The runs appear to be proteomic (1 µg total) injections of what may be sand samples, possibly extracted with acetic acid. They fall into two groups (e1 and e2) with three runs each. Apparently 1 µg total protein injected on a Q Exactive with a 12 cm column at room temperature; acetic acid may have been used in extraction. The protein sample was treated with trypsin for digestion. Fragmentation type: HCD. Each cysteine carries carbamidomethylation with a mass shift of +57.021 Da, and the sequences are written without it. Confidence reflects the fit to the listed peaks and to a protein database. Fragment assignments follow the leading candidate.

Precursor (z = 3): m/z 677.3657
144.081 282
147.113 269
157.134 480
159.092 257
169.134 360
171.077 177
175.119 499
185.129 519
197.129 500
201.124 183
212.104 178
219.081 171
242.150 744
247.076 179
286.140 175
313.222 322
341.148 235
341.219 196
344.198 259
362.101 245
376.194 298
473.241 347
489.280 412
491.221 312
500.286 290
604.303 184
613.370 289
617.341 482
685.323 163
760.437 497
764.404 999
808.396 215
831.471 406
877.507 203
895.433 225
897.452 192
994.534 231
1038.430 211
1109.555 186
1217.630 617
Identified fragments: y1 +R at 175.119, y3 +SN at 376.194, y4 +L at 489.280, y5 +Q at 617.341, y6 +F at 764.404, y10 at 1217.630, b2 +AL at 185.129, b3 +G at 242.150, b4 +V at 341.219, a2 at 157.134, a4 at 313.222, internal VP-CO at 169.134, internal VP at 197.129, internal LS at 201.124, internal PN at 212.104, internal EPN at 341.148, internal PVF at 344.198, internal PVFE at 473.241
Candidate: ALGVPVFEPNEIFQLSNR
Estimated confidence: very high
Modifications: none
Calculated mass: 2029.0633 Da
Precursor error: +5.9 ppm
Share of listed intensity explained: 59%
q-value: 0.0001
Precursor neutral mass: 2029.075 Da
Residues whose order the peaks leave open: A1-L2, P5-E8, P9-I12, S16-N17
Apparently also in the isolation window: DMDYAFLPIDR (2+, m/z 678.32): b2 at 247.076, b3 at 362.101, y4 at 500.286, y5 at 613.370, y6 at 760.437, y7 at 831.471, y8 at 994.534